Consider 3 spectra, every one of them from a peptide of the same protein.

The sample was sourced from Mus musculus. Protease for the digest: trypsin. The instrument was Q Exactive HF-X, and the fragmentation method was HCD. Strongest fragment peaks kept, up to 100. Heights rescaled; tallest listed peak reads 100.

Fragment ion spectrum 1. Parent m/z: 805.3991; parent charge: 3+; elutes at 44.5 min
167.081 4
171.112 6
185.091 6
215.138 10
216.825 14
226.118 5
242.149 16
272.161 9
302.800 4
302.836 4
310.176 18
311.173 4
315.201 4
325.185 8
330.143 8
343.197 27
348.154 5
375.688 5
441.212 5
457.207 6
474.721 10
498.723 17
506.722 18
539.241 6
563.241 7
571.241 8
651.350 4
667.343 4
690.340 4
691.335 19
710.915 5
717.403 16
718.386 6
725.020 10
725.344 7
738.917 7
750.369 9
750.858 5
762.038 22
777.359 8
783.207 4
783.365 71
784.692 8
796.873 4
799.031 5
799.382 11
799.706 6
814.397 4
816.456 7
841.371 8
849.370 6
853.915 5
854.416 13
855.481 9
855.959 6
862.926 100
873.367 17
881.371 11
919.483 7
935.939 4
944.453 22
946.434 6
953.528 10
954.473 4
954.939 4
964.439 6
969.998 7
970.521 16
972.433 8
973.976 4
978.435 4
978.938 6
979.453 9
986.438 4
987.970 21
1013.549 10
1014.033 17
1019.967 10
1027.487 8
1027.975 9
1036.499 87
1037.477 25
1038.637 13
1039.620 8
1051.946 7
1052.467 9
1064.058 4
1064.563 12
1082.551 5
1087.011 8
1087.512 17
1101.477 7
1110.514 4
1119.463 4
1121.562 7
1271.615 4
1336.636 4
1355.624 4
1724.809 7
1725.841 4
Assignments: 862.926 [y15 2+], 1036.499 [y18 2+], 343.197 [b4], 944.453 [y16 2+], 987.970 [y17 2+], 1087.512 [y19 2+ isotope], 242.149 [b3], 717.403 [y6], 854.416 [y15-NH3 2+], 1064.563 [y9-H2O], 799.382 [precursor-H2O 3+], 725.020 [y19 3+], 953.528 [y8], 750.369 [y13 2+], 979.453 [y17-NH3 2+], 272.161 [GIT internal], 1027.975 [y18-NH3 2+], 330.143 [PSY-H2O internal], 1027.487 [y18-H2O 2+], 1087.011 [y19 2+], 325.185 [b4-H2O], 816.456 [y7], 853.915 [y15-H2O 2+], 348.154 [PSY internal], 1082.551 [y9], 935.939 [y16-NH3 2+], 690.340 [b7], 954.473 [b10-H2O], 315.201 [a4], 814.397 [y14 2+]
Likeliest peptide: AGITPSYPQGSSWEHVSNNVRK (confidence 0.99)

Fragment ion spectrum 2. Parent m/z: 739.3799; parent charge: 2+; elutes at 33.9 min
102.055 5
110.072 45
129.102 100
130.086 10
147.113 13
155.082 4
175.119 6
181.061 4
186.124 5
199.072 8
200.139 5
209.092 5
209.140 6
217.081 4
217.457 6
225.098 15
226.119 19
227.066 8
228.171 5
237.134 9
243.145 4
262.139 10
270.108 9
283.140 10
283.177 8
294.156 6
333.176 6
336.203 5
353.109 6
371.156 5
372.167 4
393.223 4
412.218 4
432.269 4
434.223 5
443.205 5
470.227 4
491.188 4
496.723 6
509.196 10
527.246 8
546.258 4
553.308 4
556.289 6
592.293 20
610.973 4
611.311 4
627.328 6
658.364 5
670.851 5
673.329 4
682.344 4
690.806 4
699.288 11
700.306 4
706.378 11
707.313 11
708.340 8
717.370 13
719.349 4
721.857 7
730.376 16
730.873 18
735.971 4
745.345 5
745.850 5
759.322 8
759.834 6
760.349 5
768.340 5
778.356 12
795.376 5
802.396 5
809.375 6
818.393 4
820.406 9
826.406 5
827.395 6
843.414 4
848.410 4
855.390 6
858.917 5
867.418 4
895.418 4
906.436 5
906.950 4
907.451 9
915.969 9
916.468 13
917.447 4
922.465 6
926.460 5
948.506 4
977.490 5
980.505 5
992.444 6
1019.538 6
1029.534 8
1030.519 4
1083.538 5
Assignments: 110.072 [immonium H], 730.873 [precursor-NH3 2+], 730.376 [precursor-H2O 2+], 225.098 [b2], 820.406 [b7], 175.119 [y1], 922.465 [y7], 627.328 [y10 2+], 556.289 [b5], 443.205 [b4], 658.364 [y5], 802.396 [b7-H2O], 670.851 [y11 2+], 102.055 [immonium E], 372.167 [b3], 432.269 [y3], 917.447 [b8], 719.349 [b6]
Likeliest peptide: HSFALYTPERTR (confidence 0.99)

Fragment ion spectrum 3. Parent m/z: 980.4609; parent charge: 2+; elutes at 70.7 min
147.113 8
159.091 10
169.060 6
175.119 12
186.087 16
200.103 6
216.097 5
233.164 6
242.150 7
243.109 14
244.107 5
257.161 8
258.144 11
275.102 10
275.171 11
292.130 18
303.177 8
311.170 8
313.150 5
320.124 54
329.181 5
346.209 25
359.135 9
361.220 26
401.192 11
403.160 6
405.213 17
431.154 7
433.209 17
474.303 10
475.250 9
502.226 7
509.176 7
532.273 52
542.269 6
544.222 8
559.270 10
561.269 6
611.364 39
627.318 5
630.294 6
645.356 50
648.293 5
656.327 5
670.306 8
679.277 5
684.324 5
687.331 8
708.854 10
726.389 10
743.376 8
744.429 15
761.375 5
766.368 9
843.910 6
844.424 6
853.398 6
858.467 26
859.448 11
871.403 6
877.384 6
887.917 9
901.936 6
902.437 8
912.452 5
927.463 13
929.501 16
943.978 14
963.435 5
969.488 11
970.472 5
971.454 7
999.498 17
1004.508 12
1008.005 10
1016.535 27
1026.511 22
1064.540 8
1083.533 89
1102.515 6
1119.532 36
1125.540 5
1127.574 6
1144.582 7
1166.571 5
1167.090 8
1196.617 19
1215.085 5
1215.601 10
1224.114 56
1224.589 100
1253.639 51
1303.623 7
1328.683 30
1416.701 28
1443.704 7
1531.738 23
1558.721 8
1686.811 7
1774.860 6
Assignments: 1083.533 [y10], 1253.639 [y12], 611.364 [y5], 1416.701 [y13], 361.220 [y3], 1531.738 [y14], 1026.511 [y9], 1196.617 [y11], 186.087 [b2], 243.109 [b3], 175.119 [y1], 969.488 [y8], 708.854 [y13 2+], 474.303 [y4], 726.389 [y6], 159.091 [immonium W], 887.917 [y16 2+], 359.135 [GWD internal], 766.368 [y14 2+], 257.161 [y2-NH3], 971.454 [precursor-H2O 2+], 877.384 [b8], 542.269 [y10 2+], 169.060 [b2-NH3], 627.318 [y12 2+]
Likeliest peptide: GQGWDYGIGGGWDHISVR (confidence 0.99)

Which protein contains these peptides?
Tectonin beta-propeller repeat-containing protein 1 (Tecpr1, Q80VP0).

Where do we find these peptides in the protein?
HSFALYTPERTR (684-695), AGITPSYPQGSSWEHVSNNVRK (1064-1085), GQGWDYGIGGGWDHISVR (1125-1142).

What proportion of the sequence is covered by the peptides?
Coverage = 52/1166 residues = 4%.